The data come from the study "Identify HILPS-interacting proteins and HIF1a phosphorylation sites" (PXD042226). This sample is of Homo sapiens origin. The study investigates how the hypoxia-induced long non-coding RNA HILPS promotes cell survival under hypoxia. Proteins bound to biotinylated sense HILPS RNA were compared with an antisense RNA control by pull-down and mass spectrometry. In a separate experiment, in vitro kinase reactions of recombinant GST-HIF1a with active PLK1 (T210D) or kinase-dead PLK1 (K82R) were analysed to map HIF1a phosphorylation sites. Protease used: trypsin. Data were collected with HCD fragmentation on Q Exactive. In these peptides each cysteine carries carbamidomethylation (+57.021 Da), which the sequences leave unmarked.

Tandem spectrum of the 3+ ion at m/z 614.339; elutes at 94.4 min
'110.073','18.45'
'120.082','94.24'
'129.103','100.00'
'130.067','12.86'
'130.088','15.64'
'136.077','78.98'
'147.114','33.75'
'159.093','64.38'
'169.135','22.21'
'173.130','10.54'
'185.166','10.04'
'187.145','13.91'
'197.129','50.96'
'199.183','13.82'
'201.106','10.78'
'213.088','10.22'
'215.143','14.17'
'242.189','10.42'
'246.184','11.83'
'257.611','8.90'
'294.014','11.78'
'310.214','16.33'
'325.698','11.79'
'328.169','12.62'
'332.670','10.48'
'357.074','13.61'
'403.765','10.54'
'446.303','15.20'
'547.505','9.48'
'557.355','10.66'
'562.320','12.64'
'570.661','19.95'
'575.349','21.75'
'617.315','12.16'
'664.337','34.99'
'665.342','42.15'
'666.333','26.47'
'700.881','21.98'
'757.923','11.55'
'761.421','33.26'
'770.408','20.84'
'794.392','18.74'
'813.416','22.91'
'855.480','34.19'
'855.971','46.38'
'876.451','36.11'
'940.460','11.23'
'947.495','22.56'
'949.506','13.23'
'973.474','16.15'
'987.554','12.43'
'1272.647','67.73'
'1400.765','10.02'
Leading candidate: MPVIKPDIAN[Deamidated]WELSVK
Posterior probability: 99%
Mods: deamidation on N10; Elemental formula: C85H137N19O24S; Intensity explained: 43%; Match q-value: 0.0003; From protein: Propionyl-CoA carboxylase alpha chain, mitochondrial (PCCA, P05165); Residues: 549-564; Organism: Homo sapiens; Order not fixed by the main ion series: P2-V3, P6-I8, L13-S14
Peaks accounted for:
129.103 y1-18
130.088 y1-17
147.114 y1
159.093 W immonium
201.106 a2
215.143 y4-17^2
246.184 y2
310.214 internal PVI
328.169 b3
446.303 y4
570.661 y15^3
575.349 y5
700.881 y12^2
761.421 y6
855.480 y15^2
876.451 y7
947.495 y8
1272.647 y11
1400.765 y12